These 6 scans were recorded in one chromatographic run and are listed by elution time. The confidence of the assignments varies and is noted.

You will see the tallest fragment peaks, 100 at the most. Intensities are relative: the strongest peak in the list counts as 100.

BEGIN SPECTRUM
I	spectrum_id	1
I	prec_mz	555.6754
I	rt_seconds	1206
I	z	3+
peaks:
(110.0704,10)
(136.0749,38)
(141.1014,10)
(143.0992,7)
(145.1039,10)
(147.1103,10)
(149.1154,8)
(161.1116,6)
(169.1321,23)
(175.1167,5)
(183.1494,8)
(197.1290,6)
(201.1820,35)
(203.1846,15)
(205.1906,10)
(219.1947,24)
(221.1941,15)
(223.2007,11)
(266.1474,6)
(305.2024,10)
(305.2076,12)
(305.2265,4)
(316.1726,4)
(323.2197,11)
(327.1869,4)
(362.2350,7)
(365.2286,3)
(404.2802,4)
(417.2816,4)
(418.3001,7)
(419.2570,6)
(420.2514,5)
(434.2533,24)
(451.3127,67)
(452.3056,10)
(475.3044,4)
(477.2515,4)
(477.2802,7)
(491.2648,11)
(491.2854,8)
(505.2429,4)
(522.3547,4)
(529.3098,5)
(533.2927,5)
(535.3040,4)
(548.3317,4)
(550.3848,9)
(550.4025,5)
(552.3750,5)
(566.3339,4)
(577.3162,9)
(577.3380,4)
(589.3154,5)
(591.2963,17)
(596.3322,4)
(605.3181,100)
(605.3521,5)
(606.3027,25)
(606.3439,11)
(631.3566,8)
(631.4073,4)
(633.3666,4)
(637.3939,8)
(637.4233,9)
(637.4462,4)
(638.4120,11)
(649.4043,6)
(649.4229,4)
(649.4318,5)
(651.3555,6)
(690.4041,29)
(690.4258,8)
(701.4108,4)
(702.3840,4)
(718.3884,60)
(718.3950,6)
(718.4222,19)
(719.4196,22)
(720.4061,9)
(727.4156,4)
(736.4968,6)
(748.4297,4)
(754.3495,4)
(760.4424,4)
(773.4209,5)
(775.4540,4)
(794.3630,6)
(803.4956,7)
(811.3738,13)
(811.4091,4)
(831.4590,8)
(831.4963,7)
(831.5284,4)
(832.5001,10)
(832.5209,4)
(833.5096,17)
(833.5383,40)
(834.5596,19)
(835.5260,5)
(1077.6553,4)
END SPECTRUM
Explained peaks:
ion	m/z
y1 +K(+304.21)	451.31
y2 +V	550.38
y3 +S	637.42
y4 +V	736.50
y5 +P	833.54
y5^2	417.28
b1 +(+304.21)-E	434.25
b2 +G	491.29
b3 +N	605.32
b4 +L	718.40
b5 +I	831.50
a3	577.32
a4	690.40
a5	803.50
b5 M+1	832.50
Assignment: (+304.21)-EGNLIPVSVK(+304.21) picked at isotope +1 [99%]
Modified residues: an iTRAQ 8-plex tag on the N-terminus and an iTRAQ 8-plex tag on K10; Share of listed intensity explained: 30%; Organism: Arachis hypogaea; Precursor neutral mass: 1664.004 Da (M+1 peak); Order not shown by the fragments: none

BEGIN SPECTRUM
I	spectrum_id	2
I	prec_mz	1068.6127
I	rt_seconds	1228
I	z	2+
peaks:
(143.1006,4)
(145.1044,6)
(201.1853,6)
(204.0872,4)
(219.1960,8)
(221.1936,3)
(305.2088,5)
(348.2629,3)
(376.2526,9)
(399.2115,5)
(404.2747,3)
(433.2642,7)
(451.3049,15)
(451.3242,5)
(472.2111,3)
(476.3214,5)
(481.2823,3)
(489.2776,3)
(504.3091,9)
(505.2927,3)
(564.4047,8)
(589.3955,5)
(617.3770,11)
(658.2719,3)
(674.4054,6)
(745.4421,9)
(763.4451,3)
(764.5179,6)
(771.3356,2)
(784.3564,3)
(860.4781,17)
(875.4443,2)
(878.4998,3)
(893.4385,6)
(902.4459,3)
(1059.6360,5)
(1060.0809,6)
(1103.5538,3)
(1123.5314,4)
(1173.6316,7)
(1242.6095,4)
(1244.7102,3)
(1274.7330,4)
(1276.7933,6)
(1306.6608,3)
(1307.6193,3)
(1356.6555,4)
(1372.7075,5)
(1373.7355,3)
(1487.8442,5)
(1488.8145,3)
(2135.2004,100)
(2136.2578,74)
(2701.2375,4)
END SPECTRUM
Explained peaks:
ion	m/z
y1 +K(+304.21)	451.32
y2 +L	564.40
y4 +SI	764.52
b1 +(+304.21)-A	376.25
b2 +G	433.26
b3 +A	504.31
b5 +IG	674.41
b6 +A	745.44
b7 +N(+0.98)	860.48
b10 +NQA	1173.63
b12 +AQ	1372.71
a3	476.32
precursor-17^2	1060.08
Assignment: (+304.21)-AGAIGAN(+0.98)NQAAQSILK(+304.21) [98%]
Modified residues: an iTRAQ 8-plex tag on the N-terminus, deamidation on N7 and an iTRAQ 8-plex tag on K16; Share of listed intensity explained: 23%; Organism: Arachis hypogaea; Precursor neutral mass: 2135.211 Da; Order not shown by the fragments: I4-G5, N8-A10, A11-Q12, S13-I14

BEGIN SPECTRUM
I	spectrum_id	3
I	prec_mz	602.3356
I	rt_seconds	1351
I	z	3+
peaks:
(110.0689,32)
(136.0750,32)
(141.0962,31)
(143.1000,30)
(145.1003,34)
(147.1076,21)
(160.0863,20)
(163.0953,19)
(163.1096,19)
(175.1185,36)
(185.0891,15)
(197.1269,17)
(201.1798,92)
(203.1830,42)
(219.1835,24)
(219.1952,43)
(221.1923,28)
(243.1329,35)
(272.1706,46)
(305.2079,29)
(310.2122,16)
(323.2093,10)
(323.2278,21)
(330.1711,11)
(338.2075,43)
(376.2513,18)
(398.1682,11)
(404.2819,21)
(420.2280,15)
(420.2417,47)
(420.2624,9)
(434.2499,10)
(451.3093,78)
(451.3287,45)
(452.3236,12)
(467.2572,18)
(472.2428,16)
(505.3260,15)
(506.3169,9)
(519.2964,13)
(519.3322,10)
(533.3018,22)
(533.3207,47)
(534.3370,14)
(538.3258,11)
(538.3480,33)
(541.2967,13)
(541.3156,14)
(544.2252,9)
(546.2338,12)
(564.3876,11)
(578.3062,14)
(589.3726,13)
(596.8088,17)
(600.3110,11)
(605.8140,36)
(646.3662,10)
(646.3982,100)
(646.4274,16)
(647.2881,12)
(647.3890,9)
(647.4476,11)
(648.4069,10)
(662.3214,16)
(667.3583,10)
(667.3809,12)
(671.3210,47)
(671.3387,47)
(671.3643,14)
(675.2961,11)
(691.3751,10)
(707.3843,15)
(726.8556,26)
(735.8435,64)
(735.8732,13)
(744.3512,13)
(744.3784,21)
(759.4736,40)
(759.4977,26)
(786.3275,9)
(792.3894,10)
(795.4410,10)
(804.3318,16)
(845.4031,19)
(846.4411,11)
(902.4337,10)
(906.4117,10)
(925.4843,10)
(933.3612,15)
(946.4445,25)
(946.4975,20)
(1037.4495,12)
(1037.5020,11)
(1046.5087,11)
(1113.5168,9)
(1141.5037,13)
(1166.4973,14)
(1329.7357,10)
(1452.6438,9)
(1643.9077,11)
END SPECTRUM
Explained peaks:
ion	m/z
y1 +R	175.12
y2 +P	272.17
y4 +AE	472.24
y5 +Q	600.31
y7 +GS	744.35
y8 +T	845.40
y9 +T	946.44
b1 +(+304.21)-D	420.24
b2 +L	533.32
b3 +L	646.40
b4 +I	759.50
a2	505.33
Assignment: (+304.21)-DLLIVTTGSQAEPR picked at isotope +1 [99%]
Modified residues: an iTRAQ 8-plex tag on the N-terminus; Share of listed intensity explained: 18%; Precursor neutral mass: 1803.985 Da (M+1 peak); Order not shown by the fragments: G8-S9, A11-E12

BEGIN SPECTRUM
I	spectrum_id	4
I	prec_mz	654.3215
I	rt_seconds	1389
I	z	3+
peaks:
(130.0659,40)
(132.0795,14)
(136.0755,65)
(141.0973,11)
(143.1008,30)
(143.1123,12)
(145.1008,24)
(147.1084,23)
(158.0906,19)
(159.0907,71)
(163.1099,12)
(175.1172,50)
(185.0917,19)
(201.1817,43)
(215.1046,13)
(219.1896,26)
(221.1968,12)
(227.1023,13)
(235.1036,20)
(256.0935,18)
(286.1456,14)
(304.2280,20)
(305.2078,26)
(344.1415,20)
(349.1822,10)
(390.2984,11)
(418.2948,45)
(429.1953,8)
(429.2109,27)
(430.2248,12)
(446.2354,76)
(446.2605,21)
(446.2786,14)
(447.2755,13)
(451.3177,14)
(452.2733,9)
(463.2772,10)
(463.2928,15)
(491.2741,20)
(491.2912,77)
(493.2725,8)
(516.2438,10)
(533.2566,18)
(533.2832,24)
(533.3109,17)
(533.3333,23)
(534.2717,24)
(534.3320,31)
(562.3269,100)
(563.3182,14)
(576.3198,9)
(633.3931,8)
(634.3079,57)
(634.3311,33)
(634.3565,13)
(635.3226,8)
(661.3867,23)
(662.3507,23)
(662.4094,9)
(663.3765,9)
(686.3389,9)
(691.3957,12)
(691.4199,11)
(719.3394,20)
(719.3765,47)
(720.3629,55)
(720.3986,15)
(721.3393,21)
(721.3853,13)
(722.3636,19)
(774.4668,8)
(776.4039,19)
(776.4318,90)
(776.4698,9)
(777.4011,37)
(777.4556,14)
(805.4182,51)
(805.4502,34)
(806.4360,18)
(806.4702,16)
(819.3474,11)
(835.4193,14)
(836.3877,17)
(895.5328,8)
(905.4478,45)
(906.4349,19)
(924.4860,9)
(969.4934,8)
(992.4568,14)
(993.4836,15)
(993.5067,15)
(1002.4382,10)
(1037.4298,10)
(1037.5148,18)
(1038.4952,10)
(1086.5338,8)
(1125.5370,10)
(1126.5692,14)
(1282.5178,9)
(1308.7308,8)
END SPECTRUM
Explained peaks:
ion	m/z
y1 +R	175.12
y4 +AVT	446.28
y6 +SE	662.35
y7 +G	719.38
y8 +W	905.45
b1 +(+304.21)-L	418.29
b2 +D	533.33
b4 +TG	691.40
b5 +N(+0.98)	806.44
b6 +Y	969.49
y1-17	158.09
b7-18	1038.50
a1	390.30
Imm-Y	136.08
Imm-W	159.09
Assignment: (+304.21)-LDTGN(+0.98)YSWGSEAVTR [90%]
Modified residues: an iTRAQ 8-plex tag on the N-terminus and deamidation on N5; Share of listed intensity explained: 21%; Precursor neutral mass: 1959.943 Da; Order not shown by the fragments: T3-G4, S10-E11, A12-T14

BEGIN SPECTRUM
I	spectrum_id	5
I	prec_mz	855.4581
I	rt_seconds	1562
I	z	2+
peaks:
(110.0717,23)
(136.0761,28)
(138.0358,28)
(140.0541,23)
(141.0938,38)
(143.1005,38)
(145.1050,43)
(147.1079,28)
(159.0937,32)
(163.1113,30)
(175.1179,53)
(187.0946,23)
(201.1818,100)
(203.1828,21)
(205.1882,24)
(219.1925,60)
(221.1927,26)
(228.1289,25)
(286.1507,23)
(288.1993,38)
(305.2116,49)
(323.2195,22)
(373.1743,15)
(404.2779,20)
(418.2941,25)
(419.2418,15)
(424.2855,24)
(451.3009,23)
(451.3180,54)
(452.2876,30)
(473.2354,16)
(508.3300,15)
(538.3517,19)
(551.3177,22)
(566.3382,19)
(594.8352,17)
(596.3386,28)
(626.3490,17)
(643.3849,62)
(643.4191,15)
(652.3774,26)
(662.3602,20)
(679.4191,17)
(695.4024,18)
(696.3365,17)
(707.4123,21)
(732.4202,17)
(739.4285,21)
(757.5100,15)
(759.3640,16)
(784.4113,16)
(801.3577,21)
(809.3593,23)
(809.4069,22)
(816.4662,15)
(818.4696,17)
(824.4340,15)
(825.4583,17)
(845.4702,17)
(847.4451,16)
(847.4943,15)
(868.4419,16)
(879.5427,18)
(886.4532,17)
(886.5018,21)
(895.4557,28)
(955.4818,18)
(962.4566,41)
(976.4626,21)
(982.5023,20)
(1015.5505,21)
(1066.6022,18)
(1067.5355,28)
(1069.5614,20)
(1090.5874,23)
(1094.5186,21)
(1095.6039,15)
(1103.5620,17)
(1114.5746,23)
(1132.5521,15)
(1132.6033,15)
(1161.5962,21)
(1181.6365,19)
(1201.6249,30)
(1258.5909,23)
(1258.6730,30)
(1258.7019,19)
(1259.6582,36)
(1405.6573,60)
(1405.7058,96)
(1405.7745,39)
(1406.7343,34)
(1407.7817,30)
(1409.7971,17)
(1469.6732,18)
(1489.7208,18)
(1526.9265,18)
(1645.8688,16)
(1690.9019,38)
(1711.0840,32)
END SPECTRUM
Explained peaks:
ion	m/z
y1 +R	175.12
y5	643.38
y10	1114.57
y11 +S	1201.62
b1 +(+304.21)-F	452.29
b3 +GS	596.34
b4 +V	695.40
b5 +E	824.43
b8 +AGD	1067.54
y2-17	286.15
a1	424.29
whole tag	305.21
Assignment: (+304.21)-FGSVEAGDNLLQR [75%]
Precursor neutral mass: 1708.902 Da

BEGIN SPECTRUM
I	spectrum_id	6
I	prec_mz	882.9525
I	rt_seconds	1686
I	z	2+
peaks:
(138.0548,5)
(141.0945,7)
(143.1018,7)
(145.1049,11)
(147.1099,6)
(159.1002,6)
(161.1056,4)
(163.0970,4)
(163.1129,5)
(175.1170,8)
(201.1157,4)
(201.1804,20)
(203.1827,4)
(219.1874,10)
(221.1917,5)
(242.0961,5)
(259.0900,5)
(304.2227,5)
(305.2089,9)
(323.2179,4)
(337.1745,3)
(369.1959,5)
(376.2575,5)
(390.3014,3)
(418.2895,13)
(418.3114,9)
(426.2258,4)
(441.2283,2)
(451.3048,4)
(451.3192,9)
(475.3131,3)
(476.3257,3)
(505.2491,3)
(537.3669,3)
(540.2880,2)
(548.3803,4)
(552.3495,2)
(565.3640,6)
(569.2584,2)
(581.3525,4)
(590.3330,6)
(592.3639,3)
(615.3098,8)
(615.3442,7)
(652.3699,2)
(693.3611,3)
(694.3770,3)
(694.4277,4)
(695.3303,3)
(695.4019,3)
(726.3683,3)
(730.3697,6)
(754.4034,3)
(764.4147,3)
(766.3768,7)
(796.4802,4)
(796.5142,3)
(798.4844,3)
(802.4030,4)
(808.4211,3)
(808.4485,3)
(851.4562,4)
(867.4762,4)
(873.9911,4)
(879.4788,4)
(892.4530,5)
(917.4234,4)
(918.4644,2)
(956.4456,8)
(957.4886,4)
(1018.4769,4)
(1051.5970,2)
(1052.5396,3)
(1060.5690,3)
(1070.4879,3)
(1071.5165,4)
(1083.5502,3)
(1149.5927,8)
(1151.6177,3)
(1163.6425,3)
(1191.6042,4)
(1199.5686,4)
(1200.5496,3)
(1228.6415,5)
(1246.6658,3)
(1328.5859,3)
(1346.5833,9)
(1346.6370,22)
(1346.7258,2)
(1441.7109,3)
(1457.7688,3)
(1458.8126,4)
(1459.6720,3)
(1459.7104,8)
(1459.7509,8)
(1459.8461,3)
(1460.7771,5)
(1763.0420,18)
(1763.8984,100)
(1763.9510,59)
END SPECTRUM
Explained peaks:
ion	m/z
y1 +R	175.12
y3 +GH	369.20
y5 +FV	615.34
y6 +D	730.37
y8 +PE	956.45
y9 +N	1070.49
y11 +FE	1346.64
b1 +(+304.21)-I	418.29
b2 +F	565.36
b4 +EN	808.45
b7 +PED	1149.59
y11-18	1328.59
a1	390.30
a2	537.37
precursor	1763.90
Assignment: (+304.21)-IFENPEDFVGHR picked at isotope +1 [99%]
Modified residues: an iTRAQ 8-plex tag on the N-terminus; Share of listed intensity explained: 31%; Organism: Arachis hypogaea; Precursor neutral mass: 1763.890 Da (M+1 peak); Order not shown by the fragments: P5-E6, F8-V9, G10-H11

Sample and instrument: The sample was prepared from Arachis hypogaea. The sample: run type: fraction series; material: shell; extract: high-pH reversed-phase peptide fraction; itraq channels: mixed treatment conditions. Digested with trypsin. The instrument in this experiment was TripleTOF 5600.